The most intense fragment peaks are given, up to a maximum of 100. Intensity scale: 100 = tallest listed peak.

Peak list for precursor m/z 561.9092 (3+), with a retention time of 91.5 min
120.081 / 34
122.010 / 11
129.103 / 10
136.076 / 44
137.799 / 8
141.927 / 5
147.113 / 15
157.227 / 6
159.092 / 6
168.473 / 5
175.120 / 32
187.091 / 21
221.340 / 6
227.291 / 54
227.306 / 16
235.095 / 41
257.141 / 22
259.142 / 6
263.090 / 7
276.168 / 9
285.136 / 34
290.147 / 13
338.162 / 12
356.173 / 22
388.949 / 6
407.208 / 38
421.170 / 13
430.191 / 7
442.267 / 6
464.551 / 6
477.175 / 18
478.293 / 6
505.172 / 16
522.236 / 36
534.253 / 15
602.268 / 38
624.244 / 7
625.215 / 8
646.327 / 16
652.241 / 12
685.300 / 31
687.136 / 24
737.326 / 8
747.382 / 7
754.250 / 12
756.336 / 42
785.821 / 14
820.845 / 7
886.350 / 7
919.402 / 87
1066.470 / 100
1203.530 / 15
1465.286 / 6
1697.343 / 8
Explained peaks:
175.120 → y(1) +R
276.168 → y(2) +T
407.208 → y(3) +M
522.236 → y(4) +D
685.300 → y(5) +Y
756.336 → y(6) +A
919.402 → y(7) +Y
1066.470 → y(8) +F
1203.530 → y(9) +H
602.268 → y(9)(2+)
785.821 → y(12)(2+) +C[Methylthio]AF
263.090 → b(2) +LC[Methylthio]
259.142 → y(2)-NH3
235.095 → a(2)
257.141 → int. FH-CO
285.136 → int. FH
356.173 → int. AFH
505.172 → int. C[Methylthio]AFH
120.081 → imm(F)
136.076 → imm(Y)
Match: LC[Methylthio]AFHFYAYDMTR (confidence 99%)
Modifications: methylthio (MMTS) blocking on C2
Elemental formula: C77H106N18O19S3
Mass error: +0.8 ppm
Share of listed intensity explained: 63%
Backbone bonds with an ion: 11 of 12
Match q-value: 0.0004
From protein: Oil body-associated protein 1A (OBAP1A, Q9ZVY7)
Location: 47-59
Precursor neutral mass: 1682.706 Da
Cleavage: one end was not made by the enzyme
Order taken from the database: A3-F4

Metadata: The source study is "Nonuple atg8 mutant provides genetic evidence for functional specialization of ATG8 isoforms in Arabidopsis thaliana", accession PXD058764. Species sampled: Arabidopsis thaliana. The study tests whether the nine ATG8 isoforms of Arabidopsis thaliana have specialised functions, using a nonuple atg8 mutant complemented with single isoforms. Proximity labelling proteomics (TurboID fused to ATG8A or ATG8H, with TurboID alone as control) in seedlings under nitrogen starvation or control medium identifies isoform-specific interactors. The sample: strain: Col-0; material: seedlings, 7-day-old; extract: streptavidin pull-down of biotinylated proteins, on-bead trypsin digest. Proteolysis was carried out with trypsin. Instrument: Orbitrap Exploris 480; fragmentation: HCD.